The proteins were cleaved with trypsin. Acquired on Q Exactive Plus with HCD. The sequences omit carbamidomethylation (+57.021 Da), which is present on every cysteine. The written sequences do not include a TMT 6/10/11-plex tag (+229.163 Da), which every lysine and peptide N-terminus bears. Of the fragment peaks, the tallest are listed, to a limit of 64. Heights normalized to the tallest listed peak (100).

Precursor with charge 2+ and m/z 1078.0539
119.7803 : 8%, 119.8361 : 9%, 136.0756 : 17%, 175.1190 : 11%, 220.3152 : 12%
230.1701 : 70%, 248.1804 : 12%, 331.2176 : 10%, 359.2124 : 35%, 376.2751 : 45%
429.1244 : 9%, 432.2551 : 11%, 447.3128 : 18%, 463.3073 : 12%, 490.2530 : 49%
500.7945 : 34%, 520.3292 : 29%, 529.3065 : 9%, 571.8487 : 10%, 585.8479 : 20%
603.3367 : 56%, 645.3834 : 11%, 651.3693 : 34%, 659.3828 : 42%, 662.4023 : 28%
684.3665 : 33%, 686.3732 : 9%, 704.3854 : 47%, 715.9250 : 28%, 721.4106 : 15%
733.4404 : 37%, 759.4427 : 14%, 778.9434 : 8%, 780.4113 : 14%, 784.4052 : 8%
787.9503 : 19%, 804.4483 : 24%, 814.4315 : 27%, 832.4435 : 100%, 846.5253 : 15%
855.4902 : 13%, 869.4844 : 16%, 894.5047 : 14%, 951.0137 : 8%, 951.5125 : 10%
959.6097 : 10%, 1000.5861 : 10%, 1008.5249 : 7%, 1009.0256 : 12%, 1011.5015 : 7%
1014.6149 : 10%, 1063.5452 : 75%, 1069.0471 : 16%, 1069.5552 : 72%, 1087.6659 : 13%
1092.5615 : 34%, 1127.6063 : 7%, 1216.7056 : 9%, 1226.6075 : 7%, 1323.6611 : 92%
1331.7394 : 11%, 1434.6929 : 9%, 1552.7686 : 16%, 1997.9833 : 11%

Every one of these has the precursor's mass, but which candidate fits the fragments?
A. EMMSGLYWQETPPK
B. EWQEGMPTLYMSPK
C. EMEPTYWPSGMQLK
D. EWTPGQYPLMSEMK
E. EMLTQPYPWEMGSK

Pick E, EMLTQPYPWEMGSK.

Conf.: 99%
What each peak is: 136.0756 imm Y, 230.1701 cleaved tag, 331.2176 a1, 359.2124 b1, 376.2751 y1, 463.3073 y2, 490.2530 b2, 520.3292 y3, 603.3367 b3, 651.3693 y4, 686.3732 b4-H2O, 704.3854 b4, 780.4113 y5, 804.4483 a5, 814.4315 b5-H2O, 832.4435 b5, 1063.5452 y7, 1069.0471 prec-H2O++, 1092.5615 b7, 1226.6075 y8, 1323.6611 y9, 1434.6929 y10-NH3, 1552.7686 y11